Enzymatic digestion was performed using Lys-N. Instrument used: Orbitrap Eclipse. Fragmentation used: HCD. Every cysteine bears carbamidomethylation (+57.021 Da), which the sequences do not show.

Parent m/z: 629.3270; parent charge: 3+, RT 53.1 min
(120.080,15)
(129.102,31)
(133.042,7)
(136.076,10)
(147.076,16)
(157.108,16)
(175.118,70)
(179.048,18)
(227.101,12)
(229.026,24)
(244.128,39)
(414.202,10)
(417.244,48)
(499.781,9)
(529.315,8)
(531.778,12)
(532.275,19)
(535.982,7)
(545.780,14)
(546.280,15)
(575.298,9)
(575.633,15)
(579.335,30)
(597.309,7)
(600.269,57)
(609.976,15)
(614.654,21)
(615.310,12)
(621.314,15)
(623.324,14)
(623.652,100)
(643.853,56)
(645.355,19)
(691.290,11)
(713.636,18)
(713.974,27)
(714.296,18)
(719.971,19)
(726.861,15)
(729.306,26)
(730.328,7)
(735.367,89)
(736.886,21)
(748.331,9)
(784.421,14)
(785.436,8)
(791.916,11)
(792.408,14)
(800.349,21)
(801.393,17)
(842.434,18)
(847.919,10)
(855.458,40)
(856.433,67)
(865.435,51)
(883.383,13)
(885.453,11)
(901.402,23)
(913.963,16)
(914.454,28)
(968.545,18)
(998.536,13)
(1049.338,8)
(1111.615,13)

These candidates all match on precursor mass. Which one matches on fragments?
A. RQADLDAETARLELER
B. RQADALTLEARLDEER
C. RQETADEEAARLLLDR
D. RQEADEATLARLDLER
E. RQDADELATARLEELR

(D)
b and y ions matched in the spectrum: 7 for A, 5 for B, 5 for C, 17 for D and 6 for E.

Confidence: near certain
Annotated peaks:
  623.652 precursor-NH3³⁺
  735.367 b13²⁺
  175.118 y1
  856.433 b15²⁺
  600.269 b5
  643.853 y11²⁺
  865.435 y15²⁺
  417.244 y3
  855.458 y7-NH3
  579.335 y10²⁺
  729.306 b6
  901.402 b8
  800.349 b7
  736.886 y13²⁺
  645.355 y5
  532.275 y4
  968.545 y8-NH3
  157.108 y1-H2O
  621.314 b11²⁺
  726.861 b13-NH3²⁺
  784.421 y6-NH3
  792.408 y14-H2O²⁺
  623.324 precursor-H2O³⁺
  883.383 b8-H2O
  791.916 b14²⁺
  847.919 b15-NH3²⁺
  414.202 b3